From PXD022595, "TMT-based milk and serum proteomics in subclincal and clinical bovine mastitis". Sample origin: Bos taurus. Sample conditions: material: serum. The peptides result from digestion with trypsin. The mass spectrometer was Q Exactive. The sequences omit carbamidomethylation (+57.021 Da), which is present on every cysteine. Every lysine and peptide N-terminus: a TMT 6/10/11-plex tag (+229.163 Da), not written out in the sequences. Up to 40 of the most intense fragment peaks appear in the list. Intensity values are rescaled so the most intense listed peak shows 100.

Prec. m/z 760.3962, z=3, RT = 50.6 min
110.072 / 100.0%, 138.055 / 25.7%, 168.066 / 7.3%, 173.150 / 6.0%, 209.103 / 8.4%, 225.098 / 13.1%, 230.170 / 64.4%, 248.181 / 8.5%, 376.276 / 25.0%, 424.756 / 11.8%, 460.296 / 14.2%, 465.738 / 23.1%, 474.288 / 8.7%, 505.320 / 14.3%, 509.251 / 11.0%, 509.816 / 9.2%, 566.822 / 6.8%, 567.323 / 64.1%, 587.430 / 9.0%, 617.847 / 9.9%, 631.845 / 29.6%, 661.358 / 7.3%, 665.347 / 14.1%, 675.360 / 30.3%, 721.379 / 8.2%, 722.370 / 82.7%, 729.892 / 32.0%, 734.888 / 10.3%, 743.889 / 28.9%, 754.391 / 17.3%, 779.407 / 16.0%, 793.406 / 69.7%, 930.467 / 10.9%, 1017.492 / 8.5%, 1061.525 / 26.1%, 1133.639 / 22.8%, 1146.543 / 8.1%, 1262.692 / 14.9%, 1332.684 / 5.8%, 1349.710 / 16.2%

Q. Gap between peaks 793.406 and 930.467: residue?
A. Measured gap 137.061 versus residue mass 137.059: a match to histidine (H).

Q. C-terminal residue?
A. The residue is lysine (K).

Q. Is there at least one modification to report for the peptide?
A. Nope.

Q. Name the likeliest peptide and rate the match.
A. KTCVADESHAGCEK, very high

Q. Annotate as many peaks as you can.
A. 110.07 -> imm(H), 722.37 -> y4, 793.41 -> y5, 230.17 -> cleaved tag, 567.32 -> b6^2, 675.36 -> b8^2, 631.85 -> b7^2, 743.89 -> b9^2, 376.28 -> y1, 465.74 -> y6^2, 1133.64 -> b6, 754.39 -> prec-H2O^3, 1349.71 -> b8, 779.41 -> b10^2, 1262.69 -> b7, 505.32 -> y2, 665.35 -> y3, 225.10 -> int. SH, 424.76 -> b3^2, 509.25 -> y7^2, 930.47 -> y6, 734.89 -> b9-H2O^2, 509.82 -> b5^2, 587.43 -> b1, 474.29 -> b4^2, 1017.49 -> y7, 209.10 -> int. HA, 1146.54 -> y8, 1332.68 -> b8-NH3

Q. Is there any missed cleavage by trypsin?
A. 1, on the C-terminal side of K1.

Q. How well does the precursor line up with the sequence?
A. theoretical_mz=760.3958; error=+0.6 ppm.